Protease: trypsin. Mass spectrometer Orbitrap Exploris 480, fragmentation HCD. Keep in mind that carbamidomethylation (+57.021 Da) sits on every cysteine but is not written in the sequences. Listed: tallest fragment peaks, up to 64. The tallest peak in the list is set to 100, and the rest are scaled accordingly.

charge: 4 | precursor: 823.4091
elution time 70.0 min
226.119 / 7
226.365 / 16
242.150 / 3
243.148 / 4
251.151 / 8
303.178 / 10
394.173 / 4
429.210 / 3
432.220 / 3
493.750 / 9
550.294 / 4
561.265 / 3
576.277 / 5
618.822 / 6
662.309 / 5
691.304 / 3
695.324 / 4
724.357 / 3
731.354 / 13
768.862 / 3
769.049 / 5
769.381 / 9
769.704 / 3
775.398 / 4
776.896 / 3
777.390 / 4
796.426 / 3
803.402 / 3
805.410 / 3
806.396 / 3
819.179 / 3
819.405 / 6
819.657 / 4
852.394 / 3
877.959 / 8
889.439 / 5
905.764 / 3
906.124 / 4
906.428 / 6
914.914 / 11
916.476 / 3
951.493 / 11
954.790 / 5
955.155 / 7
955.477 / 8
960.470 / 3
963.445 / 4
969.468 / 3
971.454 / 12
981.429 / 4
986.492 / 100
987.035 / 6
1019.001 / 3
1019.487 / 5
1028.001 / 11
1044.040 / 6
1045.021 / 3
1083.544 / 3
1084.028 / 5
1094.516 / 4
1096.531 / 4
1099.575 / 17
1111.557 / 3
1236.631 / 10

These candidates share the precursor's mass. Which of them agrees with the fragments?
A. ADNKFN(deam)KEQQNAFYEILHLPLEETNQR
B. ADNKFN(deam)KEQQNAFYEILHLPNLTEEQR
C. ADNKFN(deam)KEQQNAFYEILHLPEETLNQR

Best fit: B

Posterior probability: 0.95
Labelled peaks:
LH internal: 251.151
y2+: 303.178
b4+: 429.210
y3+: 432.220
y8++: 493.750
y9++: 550.294
y4+: 561.265
b5+: 576.277
y10++: 618.822
y5+: 662.309
b6+: 691.304
b12++: 695.324
b18+++: 731.354
b13++: 768.862
b19+++: 769.049
b19+++ isotope: 769.381
y6+: 775.398
y25++++: 776.896
y13++: 796.426
b7+: 819.405
y14++: 877.959
y7+: 889.439
b15++: 914.914
y15++: 951.493
y8-NH3+: 969.468
b16++: 971.454
y8+: 986.492
b17-H2O++: 1019.001
b17-NH3++: 1019.487
b17++: 1028.001
y17++: 1044.040
b18++: 1096.531
y9+: 1099.575
y10+: 1236.631